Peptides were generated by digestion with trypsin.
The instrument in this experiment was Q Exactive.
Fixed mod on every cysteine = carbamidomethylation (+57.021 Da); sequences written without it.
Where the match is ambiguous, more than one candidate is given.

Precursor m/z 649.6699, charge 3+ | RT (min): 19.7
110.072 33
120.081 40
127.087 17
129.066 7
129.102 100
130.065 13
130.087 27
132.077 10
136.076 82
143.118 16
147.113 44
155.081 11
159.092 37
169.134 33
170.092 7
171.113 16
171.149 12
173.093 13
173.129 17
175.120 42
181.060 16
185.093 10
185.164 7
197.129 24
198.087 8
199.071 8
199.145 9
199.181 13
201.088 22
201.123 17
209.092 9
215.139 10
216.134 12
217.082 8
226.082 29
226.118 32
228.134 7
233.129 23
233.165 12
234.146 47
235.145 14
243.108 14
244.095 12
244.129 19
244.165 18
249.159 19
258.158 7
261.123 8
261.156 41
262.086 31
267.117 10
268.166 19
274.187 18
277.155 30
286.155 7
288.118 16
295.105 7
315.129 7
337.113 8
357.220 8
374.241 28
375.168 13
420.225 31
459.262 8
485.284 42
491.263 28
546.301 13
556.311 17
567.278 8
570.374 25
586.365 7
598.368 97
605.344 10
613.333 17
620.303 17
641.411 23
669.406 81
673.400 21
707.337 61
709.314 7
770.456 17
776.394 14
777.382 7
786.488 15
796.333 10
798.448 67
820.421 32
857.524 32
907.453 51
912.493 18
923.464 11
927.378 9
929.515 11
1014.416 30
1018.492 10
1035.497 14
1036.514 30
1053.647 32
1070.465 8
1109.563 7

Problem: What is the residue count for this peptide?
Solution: 18 residues in total.

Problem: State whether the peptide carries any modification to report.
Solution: No.

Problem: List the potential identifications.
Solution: RVTAGLAENQSLSEAWSK - high, 99%

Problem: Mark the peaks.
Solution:
| m/z | ion |
|---|---|
| 120.081 | b2-NH3++ |
| 129.102 | y1-H2O+ |
| 130.087 | y1-NH3+ |
| 147.113 | y1+ |
| 159.092 | W immonium |
| 216.134 | y2-H2O+ |
| 234.146 | y2+ |
| 288.118 | int(SEA) |
| 315.129 | int(AEN) |
| 420.225 | y3+ |
| 485.284 | b5+ |
| 491.263 | y4+ |
| 570.374 | a6+ |
| 598.368 | b6+ |
| 620.303 | y5+ |
| 641.411 | a7+ |
| 669.406 | b7+ |
| 707.337 | y6+ |
| 770.456 | a8+ |
| 798.448 | b8+ |
| 820.421 | y7+ |
| 907.453 | y8+ |
| 912.493 | b9+ |
| 1018.492 | y9-NH3+ |
| 1109.563 | b11-H2O+ |
Likely interfering peptide: DKPVALSIVQAR (2+), giving y1+ 175.120, b2+ 244.129, y5+ 586.365, y6+ 673.400, y7+ 786.488, y8+ 857.524, y10+ 1053.647